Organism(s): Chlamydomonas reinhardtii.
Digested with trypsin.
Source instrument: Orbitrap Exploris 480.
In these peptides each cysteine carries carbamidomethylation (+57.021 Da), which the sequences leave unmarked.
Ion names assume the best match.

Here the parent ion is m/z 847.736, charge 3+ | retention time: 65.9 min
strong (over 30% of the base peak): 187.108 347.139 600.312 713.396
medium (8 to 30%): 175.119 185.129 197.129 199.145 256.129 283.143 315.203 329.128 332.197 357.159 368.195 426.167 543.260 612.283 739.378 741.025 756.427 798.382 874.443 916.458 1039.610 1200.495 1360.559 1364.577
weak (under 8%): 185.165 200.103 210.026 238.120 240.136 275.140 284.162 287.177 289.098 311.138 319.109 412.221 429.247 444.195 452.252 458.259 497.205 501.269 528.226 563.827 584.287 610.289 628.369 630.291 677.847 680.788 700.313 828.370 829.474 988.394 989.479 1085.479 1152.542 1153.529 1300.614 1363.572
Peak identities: 187.108: y2, 199.145: b2, 238.120: internal PAS-H2O, 240.136: internal PAA, 256.129: internal PAS, 284.162: internal SPV, 289.098: internal CGA, 319.109: internal TCG, 329.128: y3-H2O, 347.139: y3, 357.159: internal PVC, 368.195: internal PAAQ, 444.195: internal SPVC, 452.252: internal PASPV, 543.260: y5, 612.283: y6-H2O, 628.369: b7, 630.291: y6, 756.427: b8, 798.382: y8, 916.458: b9
Best match: VVLSSAAQCPAAQATCGAPASPVCPA - fairly high
Modifications: only the fixed ones
Theoretical neutral mass: 2540.1822 Da
Matched intensity: 45%
Protein: Flagellar associated protein (CHLRE_02g081050v5, A0A2K3E0J7)
Position in protein: 441-466
Observed mass: 2540.186 Da
Specificity: one end was not made by the enzyme